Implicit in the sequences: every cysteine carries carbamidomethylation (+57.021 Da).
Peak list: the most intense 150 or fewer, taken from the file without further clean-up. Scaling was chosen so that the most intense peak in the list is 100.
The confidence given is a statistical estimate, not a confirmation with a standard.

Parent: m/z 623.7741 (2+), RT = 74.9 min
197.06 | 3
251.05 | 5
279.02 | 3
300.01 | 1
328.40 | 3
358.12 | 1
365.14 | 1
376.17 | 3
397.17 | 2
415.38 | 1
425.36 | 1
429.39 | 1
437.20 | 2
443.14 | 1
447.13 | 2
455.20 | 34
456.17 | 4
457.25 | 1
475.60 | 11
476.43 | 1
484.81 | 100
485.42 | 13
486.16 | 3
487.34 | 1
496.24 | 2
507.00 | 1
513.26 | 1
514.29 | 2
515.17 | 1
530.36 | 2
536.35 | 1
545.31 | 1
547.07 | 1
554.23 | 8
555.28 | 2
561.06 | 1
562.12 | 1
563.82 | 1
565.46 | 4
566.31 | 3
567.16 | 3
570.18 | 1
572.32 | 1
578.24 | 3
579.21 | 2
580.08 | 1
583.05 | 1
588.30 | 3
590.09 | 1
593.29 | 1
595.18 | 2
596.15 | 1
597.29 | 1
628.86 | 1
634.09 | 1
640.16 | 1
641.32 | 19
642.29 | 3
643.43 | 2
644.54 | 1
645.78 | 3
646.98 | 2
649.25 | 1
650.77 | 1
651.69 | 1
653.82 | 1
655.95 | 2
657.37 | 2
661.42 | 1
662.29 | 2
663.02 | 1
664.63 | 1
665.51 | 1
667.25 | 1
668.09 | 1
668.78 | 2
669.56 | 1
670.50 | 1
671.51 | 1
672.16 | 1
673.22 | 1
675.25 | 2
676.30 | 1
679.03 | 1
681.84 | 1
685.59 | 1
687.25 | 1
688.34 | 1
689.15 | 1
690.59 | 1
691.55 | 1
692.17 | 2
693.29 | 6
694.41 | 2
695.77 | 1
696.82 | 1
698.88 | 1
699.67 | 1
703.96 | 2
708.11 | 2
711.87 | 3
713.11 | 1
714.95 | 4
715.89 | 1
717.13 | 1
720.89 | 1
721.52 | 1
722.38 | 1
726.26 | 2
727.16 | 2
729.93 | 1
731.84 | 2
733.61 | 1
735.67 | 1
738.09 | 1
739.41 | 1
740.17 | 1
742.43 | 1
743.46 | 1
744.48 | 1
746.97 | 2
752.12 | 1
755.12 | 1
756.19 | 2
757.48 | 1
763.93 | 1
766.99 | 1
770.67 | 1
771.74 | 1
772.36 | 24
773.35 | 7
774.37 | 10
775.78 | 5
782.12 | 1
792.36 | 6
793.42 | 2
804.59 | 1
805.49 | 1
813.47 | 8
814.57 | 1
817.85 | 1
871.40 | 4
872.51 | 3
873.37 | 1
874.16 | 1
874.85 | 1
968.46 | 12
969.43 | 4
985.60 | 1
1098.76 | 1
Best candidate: DYPVMSVPSDH 99%
PTMs: none
Chemical formula: C54H79N13O19S
Theoretical neutral mass: 1245.5336 Da
Explained intensity: 59%
Backbone bonds with an ion: 6 of 10
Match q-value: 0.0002
Measured neutral mass: 1245.534 Da
Residues whose order the peaks leave open: D1-Y2, P8-H11
Ions assigned: 251.05 = a2 | 279.02 = b2 | 376.17 = b3 | 455.20 = y4 | 456.17 = y4 M+1 | 475.60 = y9-H2O^2 | 484.81 = y9^2 | 554.23 = y5 | 555.28 = y5 M+1 | 578.24 = a5 | 588.30 = b5-H2O | 641.32 = y6 | 642.29 = y6 M+1 | 675.25 = b6-H2O | 676.30 = b6-H2O M+1 | 693.29 = b6 | 694.41 = b6 M+1 | 772.36 = y7 | 773.35 = y7 M+1 | 774.37 = b7-H2O | 792.36 = b7 | 793.42 = b7 M+1 | 968.46 = y9 | 969.43 = y9 M+1

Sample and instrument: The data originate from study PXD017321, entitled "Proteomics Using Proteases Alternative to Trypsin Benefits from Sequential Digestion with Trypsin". The biological source of the sample is Schizosaccharomyces pombe OY26. Recorded for this sample: strain: oy26; material: whole cell lysate; extract: in-gel digest with AspN. The digestion used Asp-N. Spectra were acquired by CID fragmentation; the instrument was LTQ Orbitrap Elite. Low-resolution MS/MS; allow 0.5 m/z on fragment masses.